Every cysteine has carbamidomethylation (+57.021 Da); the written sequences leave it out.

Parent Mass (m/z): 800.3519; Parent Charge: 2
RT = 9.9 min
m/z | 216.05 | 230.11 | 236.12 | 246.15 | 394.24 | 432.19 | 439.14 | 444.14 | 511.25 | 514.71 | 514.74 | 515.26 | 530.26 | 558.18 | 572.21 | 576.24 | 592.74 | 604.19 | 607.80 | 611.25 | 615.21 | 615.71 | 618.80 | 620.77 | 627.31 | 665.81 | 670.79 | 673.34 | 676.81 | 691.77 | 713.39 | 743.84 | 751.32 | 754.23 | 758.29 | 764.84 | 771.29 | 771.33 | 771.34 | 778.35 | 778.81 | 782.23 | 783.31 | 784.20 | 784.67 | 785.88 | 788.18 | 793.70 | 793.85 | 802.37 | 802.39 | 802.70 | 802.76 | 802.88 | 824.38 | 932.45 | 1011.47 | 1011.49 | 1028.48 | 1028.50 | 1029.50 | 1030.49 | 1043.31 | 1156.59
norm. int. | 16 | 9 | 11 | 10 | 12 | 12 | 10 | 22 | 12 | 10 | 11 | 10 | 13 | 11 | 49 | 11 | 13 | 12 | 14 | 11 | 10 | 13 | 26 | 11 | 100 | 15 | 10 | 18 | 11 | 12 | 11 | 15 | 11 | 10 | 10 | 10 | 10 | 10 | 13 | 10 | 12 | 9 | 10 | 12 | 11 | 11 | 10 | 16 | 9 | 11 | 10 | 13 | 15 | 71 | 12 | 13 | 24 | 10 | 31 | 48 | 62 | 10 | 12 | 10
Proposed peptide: ACDPQPNGENAISAR, probability 90%
Molecular formula: C63H102N22O25S
Intensity explained: 30%
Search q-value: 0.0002
Precursor neutral mass: 1598.689 Da
Residues whose order the peaks leave open: C2-D3, P4-Q5, P6-R15
What each peak is: 572.21: b5, 618.80: y12-NH3++, 627.31: y12++, 764.84: y14++, 1011.47: y10-NH3, 1028.50: y10, 1029.50: y10 M+1

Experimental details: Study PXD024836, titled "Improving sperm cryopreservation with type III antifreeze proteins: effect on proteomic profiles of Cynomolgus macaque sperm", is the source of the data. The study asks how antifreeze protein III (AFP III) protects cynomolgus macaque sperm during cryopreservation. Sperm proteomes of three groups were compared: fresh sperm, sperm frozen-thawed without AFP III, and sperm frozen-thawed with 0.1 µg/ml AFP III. Sample conditions: organism: Macaca fascicularis; material: sperm. Enzyme used for proteolysis: trypsin. Instrument used: timsTOF Pro.